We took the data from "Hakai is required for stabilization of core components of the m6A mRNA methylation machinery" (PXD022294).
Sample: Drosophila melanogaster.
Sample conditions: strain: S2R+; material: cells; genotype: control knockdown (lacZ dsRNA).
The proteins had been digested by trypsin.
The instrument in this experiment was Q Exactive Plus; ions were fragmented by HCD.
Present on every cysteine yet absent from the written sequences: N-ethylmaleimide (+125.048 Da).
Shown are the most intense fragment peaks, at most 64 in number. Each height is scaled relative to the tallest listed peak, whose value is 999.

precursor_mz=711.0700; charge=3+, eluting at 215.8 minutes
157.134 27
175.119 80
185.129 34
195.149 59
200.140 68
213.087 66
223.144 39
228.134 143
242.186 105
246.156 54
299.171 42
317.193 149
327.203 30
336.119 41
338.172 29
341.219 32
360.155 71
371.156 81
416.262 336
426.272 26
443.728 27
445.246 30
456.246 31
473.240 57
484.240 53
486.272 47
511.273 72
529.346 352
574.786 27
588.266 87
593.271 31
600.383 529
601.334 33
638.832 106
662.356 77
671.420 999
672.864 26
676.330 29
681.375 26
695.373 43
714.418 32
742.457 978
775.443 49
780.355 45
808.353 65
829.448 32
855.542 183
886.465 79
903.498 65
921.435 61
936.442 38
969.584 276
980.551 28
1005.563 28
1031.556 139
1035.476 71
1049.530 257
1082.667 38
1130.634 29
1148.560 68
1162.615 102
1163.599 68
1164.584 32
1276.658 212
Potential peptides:
- LKPDFIDGYINLAAALVAAR, probability 99%
Molecular formula: C99H159N25O27
Theoretical neutral mass: 2130.1837 Da
Error: +2.1 ppm
Matched intensity: 79%
Backbone bonds with an ion: 16 of 19
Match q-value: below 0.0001
Source protein: UDP-N-acetylglucosamine--peptide N-acetylglucosaminyltransferase 110 kDa subunit (sxc, Q7KJA9)
Residues: 147-166
Observed mass: 2130.188 Da
Fragment matches:
157.134	internal LA-28
175.119	y1
185.129	internal LA
200.140	internal IN-28
213.087	internal PD
228.134	internal IN
242.186	b2
246.156	y2
299.171	internal NLA
317.193	y3
327.203	internal LAAA
336.119	internal DGY
341.219	internal INL
360.155	internal PDF
416.262	y4
473.240	internal PDFI
529.346	y5
588.266	internal PDFID
600.383	y6
601.334	b5
638.832	b11(2+)
671.420	y7
695.373	b12(2+)
714.418	b6
742.457	y8
829.448	b7
855.542	y9
886.465	b8
969.584	y10
1049.530	b9
1082.667	y11
1162.615	b10
1276.658	b11